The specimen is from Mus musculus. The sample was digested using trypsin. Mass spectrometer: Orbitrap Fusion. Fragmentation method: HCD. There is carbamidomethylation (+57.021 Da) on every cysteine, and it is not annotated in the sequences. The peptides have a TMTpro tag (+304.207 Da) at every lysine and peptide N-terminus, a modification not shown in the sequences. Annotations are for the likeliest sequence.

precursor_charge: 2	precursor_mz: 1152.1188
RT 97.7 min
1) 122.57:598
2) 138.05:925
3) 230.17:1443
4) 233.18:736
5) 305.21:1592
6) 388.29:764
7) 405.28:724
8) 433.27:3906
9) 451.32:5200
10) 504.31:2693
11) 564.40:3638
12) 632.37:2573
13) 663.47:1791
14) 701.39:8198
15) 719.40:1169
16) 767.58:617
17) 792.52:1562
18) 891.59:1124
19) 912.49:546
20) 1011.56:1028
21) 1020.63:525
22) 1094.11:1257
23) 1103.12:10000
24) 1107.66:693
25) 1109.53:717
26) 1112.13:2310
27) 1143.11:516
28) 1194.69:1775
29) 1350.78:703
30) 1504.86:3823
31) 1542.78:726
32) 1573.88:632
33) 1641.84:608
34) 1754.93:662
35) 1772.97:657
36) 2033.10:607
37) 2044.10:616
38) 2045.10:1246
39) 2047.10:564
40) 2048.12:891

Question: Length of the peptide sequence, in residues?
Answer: 16 residues long.

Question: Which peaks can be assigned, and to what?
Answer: 305.21 is whole tag; 405.28 is a1; 433.27 is b1; 451.32 is y1; 504.31 is b2; 564.40 is y2; 632.37 is b3; 663.47 is y3; 701.39 is b4-98; 792.52 is y4; 891.59 is y5; 912.49 is b7-98; 1011.56 is b8-98; 1020.63 is y6; 1103.12 is p-98^2+; 1107.66 is y7; 1109.53 is b8; 1143.11 is p-18^2+; 1194.69 is y8; 1350.78 is y10; 1504.86 is y12; 1542.78 is b13-98; 1573.88 is y13-98; 1641.84 is b14-98; 1754.93 is b15-98; 1772.97 is y15-98

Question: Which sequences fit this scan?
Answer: QAQS[+79.9663]PGGVSSEVEVLK
Match confidence: 99%